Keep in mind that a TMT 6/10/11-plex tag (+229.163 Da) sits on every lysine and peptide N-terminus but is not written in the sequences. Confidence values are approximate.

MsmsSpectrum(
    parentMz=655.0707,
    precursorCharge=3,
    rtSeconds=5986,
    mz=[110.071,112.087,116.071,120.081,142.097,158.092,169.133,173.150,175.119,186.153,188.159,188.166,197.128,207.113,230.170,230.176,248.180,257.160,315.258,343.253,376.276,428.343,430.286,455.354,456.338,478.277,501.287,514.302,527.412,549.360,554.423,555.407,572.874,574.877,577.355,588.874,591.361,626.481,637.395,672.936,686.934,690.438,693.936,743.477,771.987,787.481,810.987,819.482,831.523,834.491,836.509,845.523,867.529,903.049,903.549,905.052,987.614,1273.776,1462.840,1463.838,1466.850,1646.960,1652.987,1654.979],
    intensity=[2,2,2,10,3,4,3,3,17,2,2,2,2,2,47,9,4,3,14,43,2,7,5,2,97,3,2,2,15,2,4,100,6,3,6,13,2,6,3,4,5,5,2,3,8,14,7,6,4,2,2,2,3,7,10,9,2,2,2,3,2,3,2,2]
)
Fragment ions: y1 175.119; y4 478.277; y5 591.361; y7 787.481; y8^2 572.874; y10^2 693.936; y12^2 810.987; b1 343.253; b2 430.286; b3 577.355; b4 690.438; b5 819.482; b6^2 588.874; b7^2 637.395; b8^2 686.934; b9^2 743.477; b10^2 771.987; b11^2 845.523; y1-NH3 158.092; y2-NH3 257.160; b11-H2O^2 836.509; a1 315.258; a3 549.360; int PVLGF 514.302; imm. R-NH3 112.087; imm. F 120.081; cleaved tag 230.170
Best hit: ISFLEKPVLGFVR
Conf.: 99%
Modified residues: only the fixed ones | Molecular formula: C89[13C]8H157N19[15N]2O21 | Theoretical neutral mass: 1962.2072 Da | Error: -8.6 ppm | Backbone bonds with an ion: 12 of 12 | Source protein: Anion exchange protein (SLC4A1, Q2Z1P9) | Residues: 250-262 | Neutral mass: 1962.190 Da | Order not fixed by the main ion series: none

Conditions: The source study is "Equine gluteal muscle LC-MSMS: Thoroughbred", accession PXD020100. Sample origin: Equus caballus. Sample conditions: strain: Thoroughbred; material: gluteus medius muscle; mixed groups: 5 RER-susceptible and 5 control horses in one TMT11 multiplex. Cleaved with trypsin. Instrument: Q Exactive HF.